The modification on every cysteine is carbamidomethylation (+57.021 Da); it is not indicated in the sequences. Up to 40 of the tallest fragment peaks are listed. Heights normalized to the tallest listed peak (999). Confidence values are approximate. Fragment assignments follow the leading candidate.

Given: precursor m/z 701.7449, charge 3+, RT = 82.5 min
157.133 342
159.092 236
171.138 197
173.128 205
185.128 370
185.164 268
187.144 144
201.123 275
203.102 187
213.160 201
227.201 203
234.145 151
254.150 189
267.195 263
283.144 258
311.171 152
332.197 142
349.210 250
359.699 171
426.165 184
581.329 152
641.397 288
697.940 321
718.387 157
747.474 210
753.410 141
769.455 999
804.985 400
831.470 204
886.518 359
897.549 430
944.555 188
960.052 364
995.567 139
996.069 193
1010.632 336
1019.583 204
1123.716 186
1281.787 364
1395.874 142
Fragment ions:
| m/z | ion |
|---|---|
| 157.133 | a2+ |
| 185.128 | b2+ |
| 185.164 | internal VL-CO |
| 213.160 | internal VL |
| 332.197 | b3+ |
| 426.165 | internal FYD |
| 641.397 | y12++ |
| 697.940 | y13++ |
| 747.474 | y14++ |
| 769.455 | y7+ |
| 804.985 | y15++ |
| 886.518 | y16++ |
| 897.549 | y8+ |
| 960.052 | y17++ |
| 995.567 | y18++ |
| 996.069 | y18++ isotope |
| 1010.632 | y9+ |
| 1123.716 | y10+ |
| 1281.787 | y12+ |
Suggested sequence: LAFYDVLGTLIKPSTLVPR
Posterior probability: 99%
Other contenders: none
Chemical formula: C100H163N23O26 | Error: -0.5 ppm | Matched intensity: 60% | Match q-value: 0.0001 | Residues the ladder does not order: G8-T9, P13-R19

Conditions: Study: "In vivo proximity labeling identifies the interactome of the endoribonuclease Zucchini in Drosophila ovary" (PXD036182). Taxon: Drosophila melanogaster. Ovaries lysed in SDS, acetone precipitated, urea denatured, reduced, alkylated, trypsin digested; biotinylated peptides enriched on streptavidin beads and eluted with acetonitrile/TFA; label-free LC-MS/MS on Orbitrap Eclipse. The sample: material: ovary; genotype: transgenic Zucchini-TurboID; treatment: bait: Zucchini-TurboID; extract: streptavidin-enriched biotinylated peptides. Digestion protease: trypsin. Instrument and fragmentation method: Orbitrap Eclipse, HCD.